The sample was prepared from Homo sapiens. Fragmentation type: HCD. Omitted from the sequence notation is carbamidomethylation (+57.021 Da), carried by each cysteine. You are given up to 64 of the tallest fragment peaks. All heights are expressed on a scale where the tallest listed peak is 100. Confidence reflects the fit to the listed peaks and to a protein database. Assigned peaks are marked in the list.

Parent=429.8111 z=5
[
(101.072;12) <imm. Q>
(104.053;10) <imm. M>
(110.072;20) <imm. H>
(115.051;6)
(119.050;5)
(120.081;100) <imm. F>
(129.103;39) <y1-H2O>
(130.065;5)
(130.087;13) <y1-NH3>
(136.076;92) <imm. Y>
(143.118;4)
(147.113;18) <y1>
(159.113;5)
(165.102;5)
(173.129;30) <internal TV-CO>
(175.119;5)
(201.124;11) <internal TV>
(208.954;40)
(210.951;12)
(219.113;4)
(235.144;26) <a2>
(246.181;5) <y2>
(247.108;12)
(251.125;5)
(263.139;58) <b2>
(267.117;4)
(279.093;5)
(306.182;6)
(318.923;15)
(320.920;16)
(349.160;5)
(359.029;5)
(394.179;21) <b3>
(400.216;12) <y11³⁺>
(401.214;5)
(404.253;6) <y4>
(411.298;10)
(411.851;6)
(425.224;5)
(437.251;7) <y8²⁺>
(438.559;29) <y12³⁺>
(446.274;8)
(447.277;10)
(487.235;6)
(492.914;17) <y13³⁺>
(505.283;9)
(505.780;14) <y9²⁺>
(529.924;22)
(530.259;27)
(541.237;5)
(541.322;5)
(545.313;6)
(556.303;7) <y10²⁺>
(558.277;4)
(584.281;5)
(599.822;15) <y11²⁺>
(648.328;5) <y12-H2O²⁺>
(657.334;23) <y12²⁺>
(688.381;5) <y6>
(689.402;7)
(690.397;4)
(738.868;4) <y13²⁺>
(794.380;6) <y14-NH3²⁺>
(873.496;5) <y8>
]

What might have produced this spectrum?
VYMFQYDSTHGKFHGTVK, 0.99

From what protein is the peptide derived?
Glyceraldehyde-3-phosphate dehydrogenase (GAPDH, P04406), residues 44 to 61.

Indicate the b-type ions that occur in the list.
b2 and b3.